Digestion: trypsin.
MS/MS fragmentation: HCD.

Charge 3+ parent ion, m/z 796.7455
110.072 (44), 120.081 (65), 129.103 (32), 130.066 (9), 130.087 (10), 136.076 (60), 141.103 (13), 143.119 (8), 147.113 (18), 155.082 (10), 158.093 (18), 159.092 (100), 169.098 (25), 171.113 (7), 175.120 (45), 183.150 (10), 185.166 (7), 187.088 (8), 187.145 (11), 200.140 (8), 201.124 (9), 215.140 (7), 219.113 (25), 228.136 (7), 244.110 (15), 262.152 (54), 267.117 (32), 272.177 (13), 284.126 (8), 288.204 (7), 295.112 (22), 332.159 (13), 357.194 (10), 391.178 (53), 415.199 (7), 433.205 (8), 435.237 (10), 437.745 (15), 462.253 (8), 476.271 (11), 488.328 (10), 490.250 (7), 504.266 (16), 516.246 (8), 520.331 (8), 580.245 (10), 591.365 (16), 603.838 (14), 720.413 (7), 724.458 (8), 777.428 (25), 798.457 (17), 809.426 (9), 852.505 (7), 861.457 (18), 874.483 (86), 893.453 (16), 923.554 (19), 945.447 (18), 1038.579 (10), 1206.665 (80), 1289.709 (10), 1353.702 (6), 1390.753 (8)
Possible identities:
1. FGWIVPAYTM[Oxidation]PADAQHVTVLR, 0.95
Theoretical neutral mass: 2387.2096 Da | Intensity explained: 57% | Backbone bonds with an ion: 13 of 20 | Residues the ladder does not order: F1-W3, P6-A7, Y8-T9, P11-A12, H16-V17, T18-V19
Labelled peaks:
175.120	y1
288.204	y2
488.328	y4
724.458	y6
852.505	y7
923.554	y8
1038.579	y9
1206.665	y11
603.838	y11 2+
1353.702	y12
809.426	y14 2+
893.453	y16 2+
391.178	b3
504.266	b4
158.093	y1-NH3
1289.709	y12-CH4SO
1390.753	y13-CH4SO
861.457	y16-CH4SO 2+
187.088	b2-H2O
476.271	a4
141.103	internal-PA-CO
169.098	internal-PA
201.124	internal-VT
244.110	internal-GW
284.126	internal-PAD
357.194	internal-GWI
580.245	internal-PAYTM[Oxidation]
110.072	imm(H)
120.081	imm(F)
136.076	imm(Y)
159.092	imm(W)